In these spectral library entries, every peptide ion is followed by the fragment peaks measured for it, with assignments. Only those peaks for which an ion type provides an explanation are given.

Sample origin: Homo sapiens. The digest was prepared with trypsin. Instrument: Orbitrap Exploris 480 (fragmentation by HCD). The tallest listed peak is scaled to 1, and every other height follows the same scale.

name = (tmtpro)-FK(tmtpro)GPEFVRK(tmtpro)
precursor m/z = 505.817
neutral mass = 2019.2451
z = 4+
Mass, RA, Ion
112.087, 0.087, immonium R-NH3
120.081, 0.556, immonium F
305.215, 0.805, intact tag
427.283, 0.106, y4++
451.320, 1.000, y1+
452.283, 0.126, b1+
471.307, 0.179, b3++
584.354, 0.211, b5++
590.393, 0.130, y2-NH3+
1136.676, 0.100, y7+
END
Chance of being right: 99%

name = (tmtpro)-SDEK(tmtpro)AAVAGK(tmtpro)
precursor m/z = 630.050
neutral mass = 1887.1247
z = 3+
Mass, RA, Ion
305.214, 1.000, intact tag
392.246, 0.159, b1+
451.320, 0.366, y1+
507.274, 0.332, b2+
508.341, 0.353, y2+
534.812, 0.114, b4++
570.331, 0.181, b5++
579.378, 0.507, y3+
605.850, 0.182, b6++
636.317, 0.092, b3+
655.385, 0.117, b7++
678.447, 0.320, y4+
749.486, 0.241, y5+
820.521, 0.143, y6+
END
Chance of being right: 99%

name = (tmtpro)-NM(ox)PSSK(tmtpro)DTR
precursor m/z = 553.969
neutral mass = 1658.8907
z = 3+
Mass, RA, Ion
112.087, 0.143, immonium R-NH3
157.109, 0.060, y1-H2O+
158.092, 0.136, y1-NH3+
175.119, 0.766, y1+
259.140, 0.083, y2-NH3+
276.167, 1.000, y2+
305.214, 0.231, intact tag
391.263, 0.181, a1+
419.257, 0.189, b1+
502.294, 0.050, b2-CH4SO+
635.369, 0.044, int. SK(tmtpro)D
1094.615, 0.045, y7+
END
Chance of being right: 99%

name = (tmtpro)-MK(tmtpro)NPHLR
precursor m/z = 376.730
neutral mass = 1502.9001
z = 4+
Mass, RA, Ion
110.071, 0.842, immonium H
112.087, 0.135, immonium R-NH3
158.093, 0.130, y1-NH3+
175.119, 0.853, y1+
207.124, 0.099, int. PH-CO
213.134, 0.214, y3++
223.155, 0.095, int. HL-CO
235.119, 0.320, int. PH
251.150, 0.120, int. HL
261.661, 0.193, y4++
271.177, 0.073, y2-NH3+
288.203, 0.535, y2+
305.214, 1.000, intact tag
408.235, 0.146, y3-NH3+
408.260, 0.121, a1+
425.262, 0.459, y3+
434.782, 0.174, b2++
436.255, 0.256, b1+
491.803, 0.128, b3++
505.287, 0.088, y4-NH3+
522.314, 0.559, y4+
636.357, 0.113, y5+
END
Chance of being right: 99%

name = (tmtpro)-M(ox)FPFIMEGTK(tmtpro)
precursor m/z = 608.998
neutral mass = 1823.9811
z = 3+
Mass, RA, Ion
120.081, 0.533, immonium F
159.076, 0.025, int. GT
187.072, 0.029, int. EG
217.133, 0.172, int. FP-CO
233.095, 0.078, int. ME-CO
245.129, 0.073, int. FP
261.090, 0.073, int. ME
296.193, 0.041, y3-H2O++
305.215, 0.160, intact tag
318.112, 0.022, int. MEG
451.320, 0.338, y1+
452.250, 0.521, b1+
535.320, 0.157, b2-CH4SO+
552.367, 0.113, y2+
571.323, 0.135, a2+
591.379, 0.087, y3-H2O+
599.318, 1.000, b2+
720.421, 0.085, y4-H2O+
738.432, 0.124, y4+
779.441, 0.191, b4-CH4SO+
815.444, 0.157, a4+
843.439, 0.466, b4+
851.462, 0.025, y5-H2O+
869.471, 0.077, y5+
892.524, 0.050, b5-CH4SO+
928.527, 0.057, a5+
956.524, 0.083, b5+
END
Chance of being right: 99%